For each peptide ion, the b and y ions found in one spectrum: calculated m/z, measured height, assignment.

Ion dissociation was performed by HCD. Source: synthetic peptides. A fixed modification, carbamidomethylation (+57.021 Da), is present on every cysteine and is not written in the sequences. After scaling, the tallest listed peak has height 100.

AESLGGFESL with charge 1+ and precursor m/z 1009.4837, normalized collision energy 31
- 132.10	18 <y1>
- 201.09	61 <b2>
- 219.13	31 <y2>
- 288.12	100 <b3>
- 348.18	16 <y3>
- 401.20	12 <b4>
- 458.22	16 <b5>
- 495.24	12 <y4>
- 515.25	43 <b6>
- 552.27	8 <y5>
- 609.29	27 <y6>
- 662.31	37 <b7>
- 722.37	18 <y7>
- 791.36	27 <b8>
- 809.40	13 <y8>
- 878.39	12 <b9>

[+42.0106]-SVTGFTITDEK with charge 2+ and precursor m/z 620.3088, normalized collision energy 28
- 147.11	15 <y1>
- 229.12	18 <b2>
- 276.16	15 <y2>
- 330.17	28 <b3>
- 387.19	8 <b4>
- 391.18	18 <y3>
- 427.22	6 <y7 2+>
- 492.23	29 <y4>
- 506.25	14 <y9 2+>
- 605.31	17 <y5>
- 706.36	43 <y6>
- 853.43	31 <y7>
- 910.45	100 <y8>
- 1011.50	49 <y9>

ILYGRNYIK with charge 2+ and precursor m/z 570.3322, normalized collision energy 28
- 147.11	39 <y1>
- 227.18	31 <b2>
- 260.20	6 <y2>
- 390.24	1 <b3>
- 423.26	2 <y3>
- 440.74	9 <b7 2+>
- 457.25	30 <y7 2+>
- 497.28	2 <b8 2+>
- 513.79	35 <y8 2+>
- 537.30	2 <y4>
- 603.36	3 <b5>
- 693.40	2 <y5>
- 717.40	4 <b6>
- 750.43	19 <y6>
- 880.47	41 <b7>
- 913.49	100 <y7>
- 993.55	42 <b8>
- 1026.57	19 <y8>

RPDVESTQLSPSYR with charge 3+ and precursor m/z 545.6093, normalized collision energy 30
- 175.12	8 <y1>
- 254.16	5 <b2>
- 261.64	27 <y4 2+>
- 299.15	6 <b5 2+>
- 305.15	9 <y5 2+>
- 338.18	2 <y2>
- 342.67	2 <b6 2+>
- 369.19	8 <b3>
- 393.19	3 <b7 2+>
- 425.21	11 <y3>
- 425.72	1 <y7 2+>
- 457.22	7 <b8 2+>
- 468.26	18 <b4>
- 513.76	7 <b9 2+>
- 522.27	100 <y4>
- 557.28	6 <b10 2+>
- 597.30	30 <b5>
- 609.30	88 <y5>
- 684.33	22 <b6>
- 722.38	52 <y6>
- 785.38	16 <b7>
- 850.44	9 <y7>
- 913.44	42 <b8>
- 1026.52	4 <b9>
- 1113.55	2 <b10>

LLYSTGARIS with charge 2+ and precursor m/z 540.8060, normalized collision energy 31
- 227.18	49 <b2>
- 302.67	1 <y6 2+>
- 375.24	2 <y3>
- 390.24	5 <b3>
- 427.72	5 <y8 2+>
- 431.74	2 <b8 2+>
- 446.27	3 <y4>
- 477.27	1 <b4>
- 503.29	23 <y5>
- 604.34	26 <y6>
- 691.37	58 <y7>
- 854.44	100 <y8>
- 862.48	2 <b8>
- 967.52	9 <y9>